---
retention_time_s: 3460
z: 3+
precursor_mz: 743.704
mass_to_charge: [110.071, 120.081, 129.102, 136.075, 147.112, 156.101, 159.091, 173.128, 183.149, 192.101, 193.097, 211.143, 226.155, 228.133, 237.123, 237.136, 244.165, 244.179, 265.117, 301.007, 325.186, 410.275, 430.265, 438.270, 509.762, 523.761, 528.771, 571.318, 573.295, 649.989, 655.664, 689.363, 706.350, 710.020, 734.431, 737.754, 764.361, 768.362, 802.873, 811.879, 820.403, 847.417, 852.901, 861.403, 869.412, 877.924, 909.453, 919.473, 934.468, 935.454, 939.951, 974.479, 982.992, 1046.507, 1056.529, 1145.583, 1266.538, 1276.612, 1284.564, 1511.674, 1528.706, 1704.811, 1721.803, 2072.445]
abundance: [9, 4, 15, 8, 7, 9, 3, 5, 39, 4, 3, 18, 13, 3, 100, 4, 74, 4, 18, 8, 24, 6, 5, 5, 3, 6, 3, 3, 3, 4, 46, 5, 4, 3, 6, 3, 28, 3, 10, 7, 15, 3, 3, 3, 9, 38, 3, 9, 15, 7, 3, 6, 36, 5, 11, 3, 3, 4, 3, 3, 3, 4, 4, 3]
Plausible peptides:
1) TYPLNLGNNWHVMMQSVPK [leaning, 65%]
2) TYPLNLGNNWHVMM(ox)QAVPK [doubtful, 35%]
More than one peptide fits the precursor and some of the fragments.
Peak annotations (first sequence): 147.112 = y1, 244.165 = y2, 430.265 = y4, 689.363 = y6, 820.403 = y7, 919.473 = y8, 1056.529 = y9, 528.771 = y9(2+), 764.361 = y13(2+), 877.924 = y15(2+), 934.468 = y16(2+), 982.992 = y17(2+), 655.664 = y17(3+), 710.020 = y18(3+), 265.117 = b2, 129.102 = y1-18, 226.155 = y2-18, 869.412 = y15-17(2+), 974.479 = y17-17(2+), 237.123 = a2, 183.149 = internal PL-28, 211.143 = internal PL, 228.133 = internal LN, 325.186 = internal PLN, 438.270 = internal PLNL, 110.071 = Imm-H, 136.075 = Imm-Y, 159.091 = Imm-W

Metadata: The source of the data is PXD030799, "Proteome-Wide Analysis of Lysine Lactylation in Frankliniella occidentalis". Taxonomy: Frankliniella sp. BIOUG14947-G11. Experimental condition: material: whole insect; extract: anti-lactyllysine immunoaffinity enrichment. The digesting enzyme was trypsin. Mass spectrometer: Q Exactive HF. Fragmentation method: HCD.